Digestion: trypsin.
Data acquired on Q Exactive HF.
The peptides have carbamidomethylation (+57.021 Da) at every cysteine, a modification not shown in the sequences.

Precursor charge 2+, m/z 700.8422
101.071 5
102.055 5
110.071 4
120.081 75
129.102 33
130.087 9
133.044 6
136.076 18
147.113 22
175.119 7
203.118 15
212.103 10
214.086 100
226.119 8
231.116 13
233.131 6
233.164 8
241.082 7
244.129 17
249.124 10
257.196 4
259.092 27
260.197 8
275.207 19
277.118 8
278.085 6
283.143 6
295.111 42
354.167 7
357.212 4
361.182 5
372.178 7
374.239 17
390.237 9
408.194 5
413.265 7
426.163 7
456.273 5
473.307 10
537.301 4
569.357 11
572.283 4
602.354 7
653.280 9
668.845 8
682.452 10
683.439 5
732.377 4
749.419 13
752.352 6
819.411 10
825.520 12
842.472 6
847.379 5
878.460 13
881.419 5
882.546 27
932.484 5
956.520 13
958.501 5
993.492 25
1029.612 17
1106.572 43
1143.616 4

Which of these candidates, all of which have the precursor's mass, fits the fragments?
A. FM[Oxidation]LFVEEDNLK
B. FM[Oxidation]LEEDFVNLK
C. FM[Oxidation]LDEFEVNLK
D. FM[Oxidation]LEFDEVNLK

Selected: C, FM[Oxidation]LDEFEVNLK. Matched b and y fragment ions: 7 for A, 8 for B, 11 for C and 9 for D.

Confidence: secure, 99%
Annotated peaks: 102.055 -> Imm-E; 120.081 -> Imm-F; 129.102 -> y1-H2O; 130.087 -> y1-NH3; 147.113 -> y1; 260.197 -> y2; 295.111 -> b2; 357.212 -> y3-NH3; 374.239 -> y3; 408.194 -> b3; 473.307 -> y4; 602.354 -> y5; 668.845 -> p-CH4SO++; 749.419 -> y6; 878.460 -> y7; 993.492 -> y8; 1106.572 -> y9